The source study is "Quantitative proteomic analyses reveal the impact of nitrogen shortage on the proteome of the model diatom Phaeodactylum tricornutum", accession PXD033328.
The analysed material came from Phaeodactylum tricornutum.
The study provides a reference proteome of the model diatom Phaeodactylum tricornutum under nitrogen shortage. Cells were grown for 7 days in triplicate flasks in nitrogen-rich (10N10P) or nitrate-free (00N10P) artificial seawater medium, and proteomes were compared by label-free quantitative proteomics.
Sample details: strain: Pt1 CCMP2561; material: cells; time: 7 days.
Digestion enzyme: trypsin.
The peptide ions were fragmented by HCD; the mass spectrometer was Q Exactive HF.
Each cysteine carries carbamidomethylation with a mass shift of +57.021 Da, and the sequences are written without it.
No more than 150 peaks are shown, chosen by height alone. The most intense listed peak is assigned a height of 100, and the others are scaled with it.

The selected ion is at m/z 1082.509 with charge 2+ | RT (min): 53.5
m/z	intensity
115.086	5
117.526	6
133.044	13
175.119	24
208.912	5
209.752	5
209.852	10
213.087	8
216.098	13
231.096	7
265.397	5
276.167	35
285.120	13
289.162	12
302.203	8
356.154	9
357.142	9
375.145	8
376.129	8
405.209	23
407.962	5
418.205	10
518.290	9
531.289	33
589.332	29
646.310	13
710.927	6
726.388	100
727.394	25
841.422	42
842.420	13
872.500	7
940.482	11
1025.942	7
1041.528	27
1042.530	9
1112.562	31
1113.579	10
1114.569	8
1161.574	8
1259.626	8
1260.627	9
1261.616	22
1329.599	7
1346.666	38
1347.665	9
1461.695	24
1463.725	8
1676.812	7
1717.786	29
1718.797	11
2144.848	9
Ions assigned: 175.119 = y1 | 276.167 = y2 | 405.209 = y3 | 518.290 = y4 | 589.332 = y5 | 726.388 = y6 | 841.422 = y7 | 940.482 = y8 | 1041.528 = y9 | 1112.562 = y10 | 1259.626 = y11 | 1346.666 = y12 | 1461.695 = y13 | 1676.812 = y15 | 213.087 = internal TE-H2O | 216.098 = internal SQ | 231.096 = internal TE | 727.394 = y6 iso1 | 842.420 = y7 iso1 | 1042.530 = y9 iso1 | 1260.627 = y11 iso1 | 1347.665 = y12 iso1
Leading candidate: IGSTESQDSFATVDHAIETR (secure)
Mods: none
Calculated monoisotopic mass: 2163.0080 Da
Backbone bonds with an ion: 14 of 19
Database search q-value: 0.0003
Residues the ladder does not order: I1-E5, S6-Q7